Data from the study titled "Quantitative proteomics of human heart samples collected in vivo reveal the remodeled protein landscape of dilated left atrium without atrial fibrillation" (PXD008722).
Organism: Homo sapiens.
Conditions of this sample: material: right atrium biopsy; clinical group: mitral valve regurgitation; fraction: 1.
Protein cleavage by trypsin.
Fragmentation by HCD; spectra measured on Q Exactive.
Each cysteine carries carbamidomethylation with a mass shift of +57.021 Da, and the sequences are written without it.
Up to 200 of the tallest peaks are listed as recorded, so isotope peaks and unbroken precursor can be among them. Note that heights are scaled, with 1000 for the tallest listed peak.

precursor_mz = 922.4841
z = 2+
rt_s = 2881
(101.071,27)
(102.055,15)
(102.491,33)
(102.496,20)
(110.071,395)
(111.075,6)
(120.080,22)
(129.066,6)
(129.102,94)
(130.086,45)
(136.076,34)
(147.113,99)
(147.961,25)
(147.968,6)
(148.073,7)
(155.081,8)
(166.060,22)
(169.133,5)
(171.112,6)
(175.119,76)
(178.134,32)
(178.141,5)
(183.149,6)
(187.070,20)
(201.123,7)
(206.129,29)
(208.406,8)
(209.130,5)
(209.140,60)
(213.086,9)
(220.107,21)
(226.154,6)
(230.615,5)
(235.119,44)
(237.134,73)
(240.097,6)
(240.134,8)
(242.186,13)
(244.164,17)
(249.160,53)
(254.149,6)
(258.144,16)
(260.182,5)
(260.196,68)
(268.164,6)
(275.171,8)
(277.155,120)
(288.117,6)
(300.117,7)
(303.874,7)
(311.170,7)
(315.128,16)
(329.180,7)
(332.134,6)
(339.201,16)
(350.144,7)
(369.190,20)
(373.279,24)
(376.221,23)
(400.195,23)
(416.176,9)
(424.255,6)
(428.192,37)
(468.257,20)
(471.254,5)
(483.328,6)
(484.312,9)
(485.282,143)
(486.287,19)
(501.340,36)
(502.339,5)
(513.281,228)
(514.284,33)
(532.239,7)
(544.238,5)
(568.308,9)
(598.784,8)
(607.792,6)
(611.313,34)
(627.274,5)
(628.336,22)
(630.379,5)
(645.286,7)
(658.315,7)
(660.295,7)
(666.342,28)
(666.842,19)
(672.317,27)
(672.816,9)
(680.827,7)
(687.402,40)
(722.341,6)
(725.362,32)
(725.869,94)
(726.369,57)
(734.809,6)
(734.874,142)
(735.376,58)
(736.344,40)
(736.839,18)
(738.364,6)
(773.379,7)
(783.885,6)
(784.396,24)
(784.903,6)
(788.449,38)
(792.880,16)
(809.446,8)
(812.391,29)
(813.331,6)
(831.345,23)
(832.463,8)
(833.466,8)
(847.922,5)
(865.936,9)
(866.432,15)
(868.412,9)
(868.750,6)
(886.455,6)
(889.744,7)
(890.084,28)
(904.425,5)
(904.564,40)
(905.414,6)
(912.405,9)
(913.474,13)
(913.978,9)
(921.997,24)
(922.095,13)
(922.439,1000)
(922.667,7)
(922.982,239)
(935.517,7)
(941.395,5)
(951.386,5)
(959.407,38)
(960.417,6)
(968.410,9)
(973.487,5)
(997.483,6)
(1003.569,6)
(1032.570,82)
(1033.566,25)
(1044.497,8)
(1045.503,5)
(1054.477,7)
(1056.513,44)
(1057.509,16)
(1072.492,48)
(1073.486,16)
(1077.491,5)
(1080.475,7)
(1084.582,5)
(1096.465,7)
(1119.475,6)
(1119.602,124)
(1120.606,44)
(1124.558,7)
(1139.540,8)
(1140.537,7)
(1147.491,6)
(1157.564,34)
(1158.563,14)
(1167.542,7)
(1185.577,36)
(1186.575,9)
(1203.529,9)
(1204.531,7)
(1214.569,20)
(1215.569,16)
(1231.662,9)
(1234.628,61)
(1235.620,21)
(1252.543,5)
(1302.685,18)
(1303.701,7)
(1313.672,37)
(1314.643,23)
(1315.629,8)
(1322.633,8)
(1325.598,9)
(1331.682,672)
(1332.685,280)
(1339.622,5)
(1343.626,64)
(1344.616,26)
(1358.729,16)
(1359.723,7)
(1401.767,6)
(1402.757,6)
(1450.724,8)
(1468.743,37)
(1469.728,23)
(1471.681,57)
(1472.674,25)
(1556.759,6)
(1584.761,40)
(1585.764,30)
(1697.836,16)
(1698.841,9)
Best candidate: LYVHPDSPFTGEQLLK
Confidence: 0.99
Modifications: none; Monoisotopic mass: 1842.9516 Da; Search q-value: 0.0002; Order taken from the database: none
Annotation: y1 = 147.113, y2 = 260.196, y3 = 373.279, y4 = 501.340, y5 = 630.379, y6 = 687.402, y7 = 788.449, y8 = 935.517, y8++ = 468.257, y9 = 1032.570, y10 = 1119.602, y11 = 1234.628, y12 = 1331.682, y12++ = 666.342, y13 = 1468.743, y13++ = 734.874, y15++ = 865.936, b2 = 277.155, b3 = 376.221, b4 = 513.281, b6 = 725.362, b7 = 812.391, b9 = 1056.513, b10 = 1157.564, b11 = 1214.569, b11++ = 607.792, b12 = 1343.626, b12++ = 672.317, b13 = 1471.681, b13++ = 736.344, b14 = 1584.761, b14++ = 792.880, b15 = 1697.836, y1-H2O = 129.102, y1-NH3 = 130.086, y2-H2O = 242.186, y4-H2O = 483.328, y4-NH3 = 484.312, y12-H2O = 1313.672, y12-NH3 = 1314.643, y13-H2O = 1450.724, y13-H2O++ = 725.869, b10-H2O = 1139.540, b11-H2O++ = 598.784, b12-H2O = 1325.598, b14-H2O++ = 783.885, a2 = 249.160, a7 = 784.396, a12 = 1315.629, p-H2O++ = 913.474, internal GE = 187.070, internal VH-CO = 209.140, internal PD = 213.086, internal HP = 235.119, internal VH = 237.134, internal TGE = 288.117, internal PDS = 300.117, internal GEQ = 315.128, internal HPD = 350.144, internal YVH = 400.195, internal TGEQ = 416.176, internal PFTGE = 532.239, internal PDSPF = 544.238, internal PDSPFT = 645.286, internal PFTGEQ = 660.295, Imm-Q = 101.071, Imm-E = 102.055, Imm-H = 110.071, Imm-F = 120.080, Imm-Y = 136.076, Imm-H iso1 = 111.075, y4 iso1 = 502.339, b4 iso1 = 514.284, y12++ iso1 = 666.842, b12++ iso1 = 672.816, y13-H2O++ iso1 = 726.369, y13++ iso1 = 735.376, b13++ iso1 = 736.839, y15++ iso1 = 866.432, p-H2O++ iso1 = 913.978, y9 iso1 = 1033.566, b9 iso1 = 1057.509, y10 iso1 = 1120.606, b10-H2O iso1 = 1140.537, b10 iso1 = 1158.563, b11 iso1 = 1215.569, y12 iso1 = 1332.685, b13 iso1 = 1472.674, b14 iso1 = 1585.764, b15 iso1 = 1698.841